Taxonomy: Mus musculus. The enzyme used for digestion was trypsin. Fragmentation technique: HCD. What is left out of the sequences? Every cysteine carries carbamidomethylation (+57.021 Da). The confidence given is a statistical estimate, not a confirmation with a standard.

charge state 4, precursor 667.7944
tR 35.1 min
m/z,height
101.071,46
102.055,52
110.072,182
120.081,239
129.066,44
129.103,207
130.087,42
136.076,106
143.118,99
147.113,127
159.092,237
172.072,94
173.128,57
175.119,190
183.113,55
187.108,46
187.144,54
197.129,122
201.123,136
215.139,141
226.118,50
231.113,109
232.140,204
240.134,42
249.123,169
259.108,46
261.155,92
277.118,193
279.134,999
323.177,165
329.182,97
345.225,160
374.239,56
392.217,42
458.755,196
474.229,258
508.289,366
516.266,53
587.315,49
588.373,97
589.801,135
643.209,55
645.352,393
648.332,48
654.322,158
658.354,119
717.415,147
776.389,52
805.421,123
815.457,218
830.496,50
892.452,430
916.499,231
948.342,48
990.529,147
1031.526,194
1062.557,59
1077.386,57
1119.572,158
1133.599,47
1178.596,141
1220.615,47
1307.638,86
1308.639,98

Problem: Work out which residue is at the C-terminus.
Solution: Arginine (R)

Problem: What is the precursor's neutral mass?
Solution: It is 2667.148 Da, since (m/z − 1.00728) × 4 gives that value.

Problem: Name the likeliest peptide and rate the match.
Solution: AGGCCHTFGENGLEFDTGIHYIGR (confidence 0.99)

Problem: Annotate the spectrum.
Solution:
y1 175.119
y2 232.140
y3 345.225
y4 508.289
y5 645.352
y5++ 323.177
y7 815.457
y8 916.499
y8++ 458.755
y9 1031.526
y9++ 516.266
y10 1178.596
y10++ 589.801
y11 1307.638
y11++ 654.322
b2 129.066
b6 643.209
b9 948.342
b10 1077.386
a2 101.071
int. NG 172.072
int. TF-H2O 231.113
int. TF 249.123
int. EF-H2O 259.108
int. EF 277.118
E immonium 102.055
H immonium 110.072
F immonium 120.081
Y immonium 136.076
y11 isotope 1308.639

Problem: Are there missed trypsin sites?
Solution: No, none.

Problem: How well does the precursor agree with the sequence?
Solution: -4.1 ppm, based on a calculated m/z of 667.7971.

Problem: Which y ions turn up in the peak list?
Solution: y1, y2, y3, y4, y5, y7, y8, y9, y10 and y11.